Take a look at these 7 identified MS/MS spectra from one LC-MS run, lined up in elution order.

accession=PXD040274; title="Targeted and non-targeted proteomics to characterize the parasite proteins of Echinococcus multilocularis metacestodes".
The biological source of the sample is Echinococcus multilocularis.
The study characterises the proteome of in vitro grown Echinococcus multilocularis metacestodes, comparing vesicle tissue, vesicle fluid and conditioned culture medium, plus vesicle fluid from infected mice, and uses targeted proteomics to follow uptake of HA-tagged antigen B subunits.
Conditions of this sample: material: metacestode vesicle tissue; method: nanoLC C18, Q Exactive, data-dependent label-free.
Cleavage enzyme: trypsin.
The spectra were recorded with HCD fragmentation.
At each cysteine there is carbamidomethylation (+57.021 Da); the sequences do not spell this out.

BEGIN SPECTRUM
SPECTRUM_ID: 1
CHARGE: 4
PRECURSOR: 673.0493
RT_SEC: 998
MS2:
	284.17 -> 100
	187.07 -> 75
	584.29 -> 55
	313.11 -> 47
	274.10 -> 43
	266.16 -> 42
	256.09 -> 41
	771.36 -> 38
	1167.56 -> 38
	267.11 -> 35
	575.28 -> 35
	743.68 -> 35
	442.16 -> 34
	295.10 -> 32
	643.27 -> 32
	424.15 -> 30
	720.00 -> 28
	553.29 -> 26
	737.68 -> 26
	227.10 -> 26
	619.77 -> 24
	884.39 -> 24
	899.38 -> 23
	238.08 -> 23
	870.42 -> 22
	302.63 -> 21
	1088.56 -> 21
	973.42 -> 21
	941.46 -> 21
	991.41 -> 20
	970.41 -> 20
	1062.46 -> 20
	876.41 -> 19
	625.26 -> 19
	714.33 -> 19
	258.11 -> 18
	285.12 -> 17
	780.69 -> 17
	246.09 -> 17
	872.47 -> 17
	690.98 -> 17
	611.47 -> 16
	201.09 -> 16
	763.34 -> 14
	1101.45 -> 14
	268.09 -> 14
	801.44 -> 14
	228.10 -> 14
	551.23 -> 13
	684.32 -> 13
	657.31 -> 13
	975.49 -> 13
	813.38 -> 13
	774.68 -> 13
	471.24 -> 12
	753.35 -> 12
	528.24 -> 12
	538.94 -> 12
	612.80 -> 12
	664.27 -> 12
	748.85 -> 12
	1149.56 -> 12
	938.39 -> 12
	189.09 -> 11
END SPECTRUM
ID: EGSGEASTSEEKEAEPEAVKDEDHK with an M+1 precursor (prob. 99%)
Cleavages seen: 15 of 24
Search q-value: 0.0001
Order not fixed by the main ion series: E1-G2, G4-E5, S9-K12, A14-E15, P16-E17, E22-D23, H24-K25
Fragment matches:
284.17	y(2)
187.07	b(2)
584.29	y(10)++
313.11	b(4)-H2O
274.10	b(3)
266.16	y(2)-H2O
256.09	b(3)-H2O
771.36	y(6)
1167.56	y(10)
575.28	y(10)-H2O++
743.68	y(20)+++
442.16	b(5)-H2O
643.27	y(5)
720.00	y(19)+++
227.10	internal-EP
870.42	y(7)
941.46	y(8)
625.26	y(5)-H2O
258.11	internal-GEA
690.98	y(18)+++
201.09	internal-EA
684.32	y(12)++
657.31	y(17)+++
471.24	y(8)++
753.35	y(6)-H2O
528.24	y(4)
748.85	y(13)++
1149.56	y(10)-H2O
189.09	internal-ST

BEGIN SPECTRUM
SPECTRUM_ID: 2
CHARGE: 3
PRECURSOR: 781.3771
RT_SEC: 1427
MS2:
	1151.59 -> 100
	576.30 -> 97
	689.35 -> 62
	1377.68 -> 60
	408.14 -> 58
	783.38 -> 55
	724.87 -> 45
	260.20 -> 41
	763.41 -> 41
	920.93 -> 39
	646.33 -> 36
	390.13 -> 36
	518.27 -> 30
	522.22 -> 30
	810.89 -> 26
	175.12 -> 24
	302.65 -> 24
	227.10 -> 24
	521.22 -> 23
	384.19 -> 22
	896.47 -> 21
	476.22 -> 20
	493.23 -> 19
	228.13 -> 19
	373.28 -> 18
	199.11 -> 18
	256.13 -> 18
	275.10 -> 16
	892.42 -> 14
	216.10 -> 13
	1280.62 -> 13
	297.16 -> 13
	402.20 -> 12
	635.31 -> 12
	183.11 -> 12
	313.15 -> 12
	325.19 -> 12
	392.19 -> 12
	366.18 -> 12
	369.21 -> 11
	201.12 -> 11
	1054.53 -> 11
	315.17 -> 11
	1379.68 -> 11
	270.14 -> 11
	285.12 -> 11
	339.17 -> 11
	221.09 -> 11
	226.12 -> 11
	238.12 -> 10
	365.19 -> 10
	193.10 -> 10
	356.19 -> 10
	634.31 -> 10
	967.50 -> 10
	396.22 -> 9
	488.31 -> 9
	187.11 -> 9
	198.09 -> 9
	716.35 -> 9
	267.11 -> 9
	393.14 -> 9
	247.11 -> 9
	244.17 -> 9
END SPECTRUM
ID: VGASSVGYGDAPEPSALHQSQQR with an M+1 precursor (prob. 99%)
Cleavages seen: 16 of 22
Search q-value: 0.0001
Order not fixed by the main ion series: V1-A3, G9-D10, P14-S15, S20-Q22
Fragment matches:
1151.59	y(10)
576.30	y(10)++
689.35	y(12)++
1377.68	y(12)
783.38	y(6)
724.87	y(13)++
920.93	y(17)++
646.33	y(5)
518.27	y(4)
810.89	y(15)++
175.12	y(1)
227.10	internal-PE
384.19	b(5)-H2O
896.47	y(7)
228.13	b(3)
199.11	internal-PE-CO
256.13	internal-PSA
892.42	y(16)++
216.10	internal-QS
1280.62	y(11)
297.16	b(4)-H2O
402.20	b(5)
392.19	y(6)++
369.21	internal-PSAL
315.17	b(4)
221.09	internal-GY
238.12	internal-PSA-H2O
193.10	internal-GY-CO
967.50	y(8)
187.11	internal-SV
198.09	internal-QS-H2O
716.35	y(13)-NH3++
393.14	internal-GYGD

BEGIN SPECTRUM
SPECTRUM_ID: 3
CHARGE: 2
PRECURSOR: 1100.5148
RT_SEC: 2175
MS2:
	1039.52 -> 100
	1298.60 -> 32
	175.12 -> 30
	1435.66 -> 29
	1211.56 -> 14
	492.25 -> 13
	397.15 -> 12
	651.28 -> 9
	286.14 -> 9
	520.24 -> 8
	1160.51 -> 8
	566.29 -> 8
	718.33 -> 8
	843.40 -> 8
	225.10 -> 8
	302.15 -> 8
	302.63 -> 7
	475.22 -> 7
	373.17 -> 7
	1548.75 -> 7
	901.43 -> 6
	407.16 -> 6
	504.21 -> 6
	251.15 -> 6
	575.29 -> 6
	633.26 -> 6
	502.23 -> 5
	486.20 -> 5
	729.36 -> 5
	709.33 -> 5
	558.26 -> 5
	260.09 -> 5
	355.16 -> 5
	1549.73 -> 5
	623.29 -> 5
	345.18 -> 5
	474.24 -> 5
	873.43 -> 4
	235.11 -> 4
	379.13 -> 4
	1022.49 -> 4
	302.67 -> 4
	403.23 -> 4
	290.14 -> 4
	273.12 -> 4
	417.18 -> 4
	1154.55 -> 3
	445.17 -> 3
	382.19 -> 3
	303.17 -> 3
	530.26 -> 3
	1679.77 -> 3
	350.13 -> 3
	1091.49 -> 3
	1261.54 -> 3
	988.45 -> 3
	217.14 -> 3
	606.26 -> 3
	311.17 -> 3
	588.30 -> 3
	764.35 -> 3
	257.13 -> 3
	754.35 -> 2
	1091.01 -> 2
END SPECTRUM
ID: FSDGLMIHSGDPVNYYIDR with an M+1 precursor (prob. 99%)
Cleavages seen: 16 of 18
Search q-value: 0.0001
Order not fixed by the main ion series: F1-S2, P12-V13
Fragment matches:
1039.52	y(8)
1298.60	y(11)
175.12	y(1)
1435.66	y(12)
1211.56	y(10)
492.25	a(5)
397.15	internal-HSGD
651.28	b(6)
286.14	internal-DGL
520.24	b(5)
1160.51	b(11)
566.29	y(4)
718.33	y(12)++
843.40	y(6)
225.10	internal-HS
302.15	internal-GLM
373.17	internal-SDGL
1548.75	y(13)
901.43	b(8)
407.16	b(4)
251.15	internal-IH
633.26	b(6)-H2O
502.23	b(5)-H2O
729.36	y(5)
709.33	y(12)-H2O++
260.09	internal-SDG
623.29	a(6)
474.24	internal-PVNY
873.43	a(8)
235.11	b(2)
1022.49	y(8)-NH3
403.23	y(3)
290.14	y(2)
273.12	y(2)-NH3
417.18	internal-DGLM
1154.55	y(9)
382.19	internal-MIH
1679.77	y(14)
350.13	b(3)
1091.49	parent-NH3++
988.45	b(9)
311.17	internal-PVN
764.35	b(7)
1091.01	parent-H2O++

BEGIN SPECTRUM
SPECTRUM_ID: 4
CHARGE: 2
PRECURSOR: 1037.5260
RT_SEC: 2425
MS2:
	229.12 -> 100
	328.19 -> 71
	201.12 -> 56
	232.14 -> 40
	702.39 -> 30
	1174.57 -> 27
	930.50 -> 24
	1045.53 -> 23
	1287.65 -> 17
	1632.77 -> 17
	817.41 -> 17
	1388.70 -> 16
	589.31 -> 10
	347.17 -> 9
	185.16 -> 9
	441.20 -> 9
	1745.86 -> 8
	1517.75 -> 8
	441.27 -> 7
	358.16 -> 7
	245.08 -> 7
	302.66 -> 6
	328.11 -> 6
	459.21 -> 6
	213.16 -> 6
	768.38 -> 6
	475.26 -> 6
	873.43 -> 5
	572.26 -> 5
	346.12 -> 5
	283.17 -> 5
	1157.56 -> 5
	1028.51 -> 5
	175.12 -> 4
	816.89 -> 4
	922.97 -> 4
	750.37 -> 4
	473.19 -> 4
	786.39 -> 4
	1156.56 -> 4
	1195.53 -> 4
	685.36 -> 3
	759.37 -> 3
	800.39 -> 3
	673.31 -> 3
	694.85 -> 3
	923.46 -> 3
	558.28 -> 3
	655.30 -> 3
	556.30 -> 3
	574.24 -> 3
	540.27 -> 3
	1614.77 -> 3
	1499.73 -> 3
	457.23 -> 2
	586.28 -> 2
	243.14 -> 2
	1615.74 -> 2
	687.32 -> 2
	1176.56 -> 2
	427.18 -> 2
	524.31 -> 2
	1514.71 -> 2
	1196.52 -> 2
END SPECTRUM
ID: DIVIDETLEDLDLNKDGR with an M+1 precursor (prob. 99%)
Cleavages seen: 16 of 17
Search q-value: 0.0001
Order not fixed by the main ion series: D1-I2
Fragment matches:
229.12	b(2)
328.19	b(3)
201.12	a(2)
232.14	y(2)
702.39	y(6)
1174.57	y(10)
930.50	y(8)
1045.53	y(9)
1287.65	y(11)
1632.77	y(14)
817.41	y(7)
1388.70	y(12)
589.31	y(5)
347.17	y(3)
185.16	internal-IV-CO
1745.86	y(15)
1517.75	y(13)
441.27	b(4)
358.16	internal-IDE
245.08	internal-DE
328.11	internal-DET-H2O
459.21	internal-IDET
213.16	internal-IV
768.38	b(7)-H2O
475.26	y(4)
873.43	y(15)++
346.12	internal-DET
1157.56	y(10)-H2O M+1
1028.51	b(9)
175.12	y(1)
816.89	y(14)++
922.97	y(16)++
750.37	y(13)-H2O++
473.19	internal-EDLD
786.39	b(7)
1156.56	y(10)-H2O
685.36	y(6)-NH3
759.37	y(13)++
800.39	y(7)-NH3
694.85	y(12)++
556.30	b(5)
1614.77	y(14)-H2O
1499.73	y(13)-H2O
457.23	internal-VIDE
243.14	internal-LE
1615.74	y(14)-NH3

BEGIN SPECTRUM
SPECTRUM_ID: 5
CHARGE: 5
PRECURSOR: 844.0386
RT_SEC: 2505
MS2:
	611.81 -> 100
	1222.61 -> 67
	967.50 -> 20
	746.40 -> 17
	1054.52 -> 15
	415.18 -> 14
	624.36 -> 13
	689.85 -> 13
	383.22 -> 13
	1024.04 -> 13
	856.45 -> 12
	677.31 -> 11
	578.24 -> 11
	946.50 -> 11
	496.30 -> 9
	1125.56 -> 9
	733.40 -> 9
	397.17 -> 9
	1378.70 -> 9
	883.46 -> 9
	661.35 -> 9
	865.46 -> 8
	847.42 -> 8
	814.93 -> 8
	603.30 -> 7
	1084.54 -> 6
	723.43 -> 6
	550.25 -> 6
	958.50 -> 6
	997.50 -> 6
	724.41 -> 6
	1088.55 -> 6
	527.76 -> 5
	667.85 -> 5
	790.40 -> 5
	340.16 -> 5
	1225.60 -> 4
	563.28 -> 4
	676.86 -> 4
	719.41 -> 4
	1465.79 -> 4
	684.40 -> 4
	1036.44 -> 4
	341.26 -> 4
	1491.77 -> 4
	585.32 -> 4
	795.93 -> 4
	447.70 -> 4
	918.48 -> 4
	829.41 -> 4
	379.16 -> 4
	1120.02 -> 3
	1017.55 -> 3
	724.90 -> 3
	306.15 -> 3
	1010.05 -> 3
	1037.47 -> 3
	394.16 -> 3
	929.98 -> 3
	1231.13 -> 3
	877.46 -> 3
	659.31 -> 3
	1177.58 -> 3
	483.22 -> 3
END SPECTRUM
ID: LVDKEVITHDTTLYTFGLPSTEYVLGVPAGNCVQLHAR with an M+2 precursor (prob. 99%)
Cleavages seen: 22 of 37
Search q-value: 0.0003
Order not fixed by the main ion series: L1-E5, I7-T12, F16-G17, P19-E22, H36-R38
Fragment matches:
611.81	y(11)++
1222.61	y(11)
967.50	b(17)++
746.40	y(14)++
1054.52	y(9)
415.18	internal-PSTE
624.36	y(5)
689.85	y(13)++
383.22	y(3)
1024.04	b(18)++
856.45	b(15)-H2O++
677.31	internal-PSTEYV
578.24	internal-PSTEY
496.30	y(4)
1125.56	y(10)
733.40	b(13)++
1378.70	y(13)
883.46	y(7)
661.35	y(12)++
865.46	b(15)++
814.93	b(14)++
603.30	y(11)-NH3++
1084.54	y(20)++
723.43	y(6)
958.50	b(17)-H2O++
997.50	y(8)
527.76	y(9)++
667.85	b(12)-H2O++
340.16	internal-PAGN
563.28	y(10)++
676.86	b(12)++
1465.79	b(13)
684.40	b(6)
585.32	b(5)
795.93	y(15)++
306.15	internal-TFG
394.16	internal-TEY
929.98	b(16)-H2O++
1231.13	b(22)++
877.46	y(16)++

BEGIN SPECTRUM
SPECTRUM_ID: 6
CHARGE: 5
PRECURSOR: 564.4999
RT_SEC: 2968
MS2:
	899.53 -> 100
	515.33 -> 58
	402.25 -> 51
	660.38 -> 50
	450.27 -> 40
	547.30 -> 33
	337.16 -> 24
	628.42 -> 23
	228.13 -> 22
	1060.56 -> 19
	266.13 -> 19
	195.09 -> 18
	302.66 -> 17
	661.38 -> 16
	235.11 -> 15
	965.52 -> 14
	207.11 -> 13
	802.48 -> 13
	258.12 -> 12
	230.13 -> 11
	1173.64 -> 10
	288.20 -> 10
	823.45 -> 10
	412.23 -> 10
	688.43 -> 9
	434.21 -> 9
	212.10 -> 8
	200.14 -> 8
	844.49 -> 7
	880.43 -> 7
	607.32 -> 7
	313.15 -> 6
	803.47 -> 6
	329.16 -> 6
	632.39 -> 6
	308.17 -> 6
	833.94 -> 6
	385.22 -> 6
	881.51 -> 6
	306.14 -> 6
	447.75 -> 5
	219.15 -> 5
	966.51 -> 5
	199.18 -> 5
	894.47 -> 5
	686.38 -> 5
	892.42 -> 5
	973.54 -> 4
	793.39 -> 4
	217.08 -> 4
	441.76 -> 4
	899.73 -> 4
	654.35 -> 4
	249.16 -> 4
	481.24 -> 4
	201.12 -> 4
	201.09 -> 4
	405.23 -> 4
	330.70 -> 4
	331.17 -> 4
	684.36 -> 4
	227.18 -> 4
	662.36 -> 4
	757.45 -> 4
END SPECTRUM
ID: GHAAPILYAAWAEVGHLSESELLNLR with an M+1 precursor (prob. 99%)
Cleavages seen: 20 of 25
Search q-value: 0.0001
Order not fixed by the main ion series: G1-H2, A12-V14, G15-H16, L25-R26
Fragment matches:
515.33	y(4)
402.25	y(3)
660.38	b(7)
547.30	b(6)
337.16	b(4)
628.42	y(5)
228.13	internal-LN
1060.56	y(9)
266.13	b(3)
195.09	b(2)
235.11	internal-YA
965.52	b(10)
207.11	internal-YA-CO
258.12	internal-AW
230.13	internal-AW-CO
1173.64	y(10)
288.20	y(2)
823.45	b(8)
412.23	b(8)++
434.21	b(5)
200.14	internal-LN-CO
844.49	y(7)
329.16	internal-AAW
632.39	a(7)
308.17	internal-GHL
833.94	y(15)++
385.22	y(3)-NH3
306.14	internal-YAA
447.75	b(9)++
199.18	internal-IL-CO
894.47	b(9)
973.54	y(8)
217.08	internal-SE
201.12	internal-LS
201.09	internal-AE
330.70	b(7)++
684.36	y(12)++
227.18	internal-IL
757.45	y(6)

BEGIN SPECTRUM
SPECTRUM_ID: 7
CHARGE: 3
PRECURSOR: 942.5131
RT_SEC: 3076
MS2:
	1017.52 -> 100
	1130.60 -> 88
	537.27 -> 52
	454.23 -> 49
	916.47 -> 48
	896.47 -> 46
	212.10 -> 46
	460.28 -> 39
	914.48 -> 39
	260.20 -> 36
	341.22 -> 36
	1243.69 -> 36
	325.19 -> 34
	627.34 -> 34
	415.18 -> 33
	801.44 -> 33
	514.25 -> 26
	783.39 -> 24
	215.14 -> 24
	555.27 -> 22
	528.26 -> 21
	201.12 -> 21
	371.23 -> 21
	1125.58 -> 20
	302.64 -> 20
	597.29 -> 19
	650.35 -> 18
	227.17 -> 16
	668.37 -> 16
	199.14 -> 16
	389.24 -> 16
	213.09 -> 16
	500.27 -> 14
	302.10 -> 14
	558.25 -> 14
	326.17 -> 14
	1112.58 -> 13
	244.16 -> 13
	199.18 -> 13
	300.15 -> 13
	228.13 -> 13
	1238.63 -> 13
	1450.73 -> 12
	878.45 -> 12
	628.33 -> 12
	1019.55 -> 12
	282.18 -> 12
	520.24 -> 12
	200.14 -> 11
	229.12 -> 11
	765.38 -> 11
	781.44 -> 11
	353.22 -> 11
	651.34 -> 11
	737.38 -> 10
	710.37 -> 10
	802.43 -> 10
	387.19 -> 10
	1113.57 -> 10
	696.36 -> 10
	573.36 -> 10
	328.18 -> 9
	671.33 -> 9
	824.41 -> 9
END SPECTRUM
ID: IGEDLVSSIPNLETLILTDNNIAELK with an M+1 precursor (prob. 99%)
Cleavages seen: 15 of 25
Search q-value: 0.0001
Order not fixed by the main ion series: I1-E3, S7-I9, P10-N11, L12-L15, L25-K26
Fragment matches:
1017.52	y(9)
1130.60	y(10)
454.23	internal-PNLE
916.47	y(8)
896.47	b(9)-H2O
212.10	internal-PN
460.28	y(4)
914.48	b(9)
260.20	y(2)
1243.69	y(11)
325.19	internal-IPN
627.34	b(6)
415.18	b(4)
801.44	y(7)
783.39	b(8)-H2O
215.14	internal-TL
555.27	internal-PNLET
528.26	b(5)
201.12	internal-SI
371.23	y(3)-H2O
1125.58	b(11)
227.17	internal-LI
389.24	y(3)
500.27	a(5)
302.10	internal-GED
1112.58	y(10)-H2O
199.18	internal-LI-CO
300.15	b(3)
228.13	internal-NL
1450.73	b(14)-H2O
200.14	internal-NL-CO
229.12	internal-DL
387.19	a(4)
1113.57	y(10)-NH3
696.36	b(7)-H2O
573.36	y(5)
328.18	internal-DLV